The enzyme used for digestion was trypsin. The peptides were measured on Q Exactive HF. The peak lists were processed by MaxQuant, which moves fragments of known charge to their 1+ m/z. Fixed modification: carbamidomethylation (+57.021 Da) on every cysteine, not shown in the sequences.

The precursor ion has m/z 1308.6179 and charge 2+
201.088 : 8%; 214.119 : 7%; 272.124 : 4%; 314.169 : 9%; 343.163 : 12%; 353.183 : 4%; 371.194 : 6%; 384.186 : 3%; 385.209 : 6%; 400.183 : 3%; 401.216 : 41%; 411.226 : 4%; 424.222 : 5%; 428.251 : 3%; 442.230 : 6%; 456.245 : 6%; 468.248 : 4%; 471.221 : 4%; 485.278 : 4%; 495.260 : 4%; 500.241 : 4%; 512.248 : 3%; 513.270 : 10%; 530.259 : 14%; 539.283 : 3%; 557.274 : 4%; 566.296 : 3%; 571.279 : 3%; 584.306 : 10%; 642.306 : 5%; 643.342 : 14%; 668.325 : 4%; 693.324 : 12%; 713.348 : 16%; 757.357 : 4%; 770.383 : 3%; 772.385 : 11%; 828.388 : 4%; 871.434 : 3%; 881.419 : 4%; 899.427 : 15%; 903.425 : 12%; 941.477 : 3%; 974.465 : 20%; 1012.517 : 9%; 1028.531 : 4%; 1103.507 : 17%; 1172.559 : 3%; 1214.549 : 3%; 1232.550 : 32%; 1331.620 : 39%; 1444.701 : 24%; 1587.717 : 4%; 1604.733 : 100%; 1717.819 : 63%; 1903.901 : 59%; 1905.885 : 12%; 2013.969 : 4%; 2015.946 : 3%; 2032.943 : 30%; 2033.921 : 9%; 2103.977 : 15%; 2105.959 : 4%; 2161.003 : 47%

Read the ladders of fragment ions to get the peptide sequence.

Given a precursor m/z of 1308.6179 and a charge of 2+, the neutral mass equals 2615.221 Da.

With water plus a proton (19.018) as the starting point, the y ladder from the C-terminus reads:
y? 401.216: +382.198 = residues not identified by this step
y? 530.259: +129.043 = E
y? 643.342: +113.083 = L/I
y? 772.385: +129.043 = E
y? 903.425: +131.040 = M
y? 974.465: +71.040 = A
y? 1103.507: +129.042 = E
y? 1232.550: +129.043 = E
y? 1331.620: +99.070 = V
y? 1444.701: +113.081 = L/I
y? 1604.733: +160.032 = C(+57.02)
y? 1717.819: +113.086 = L/I
y? 1903.901: +186.082 = W
y? 2032.943: +129.042 = E
y? 2103.977: +71.034 = A
y? 2161.003: +57.026 = G
MH+ - last y ion: 455.23 = residues not identified by this step

b-ion ladder, read starting at the N-terminus, from a single proton (1.007):
b? 214.119: +213.112 = possibly G + R, or N + V
b? 343.163: +129.044 = E
b? 456.245: +113.082 = L/I
b? 513.270: +57.025 = G
b? 584.306: +71.036 = A
b? 713.348: +129.042 = E
b? 899.427: +186.079 = W
b? 1012.517: +113.090 = L/I

Putting the steps together: <gap 213.112>ELGAEWLCLVEEAMELE<gap 382.198>. This is not a full sequence. L stands for leucine or isoleucine, which have the same mass.

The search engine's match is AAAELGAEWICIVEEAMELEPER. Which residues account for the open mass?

AAA accounts for the 213.112 gap (calc. 213.111).
PER accounts for the 382.198 gap (calc. 382.196).
Peptide mass: 2615.225 Da (calculated).

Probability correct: 0.99
Peaks accounted for:
201.09 int. AE
214.12 b3
272.12 int. AAE
343.16 b4
371.19 int. AELG
384.19 y3-17
385.21 int. AAEL
401.22 y3
428.25 a5
456.25 b5
495.26 b6-18
512.25 y4-18
513.27 b6
530.26 y4
566.30 b7-18
584.31 b7
643.34 y5
713.35 b8
772.39 y6
871.43 a9
881.42 b9-18
899.43 b9
903.43 y7
974.47 y8
1012.52 b10
1103.51 y9
1214.55 y10-18
1232.55 y10
1331.62 y11
1444.70 y12
1587.72 y13-17
1604.73 y13
1717.82 y14
1903.90 y15
2032.94 y16
2103.98 y17
2161.00 y18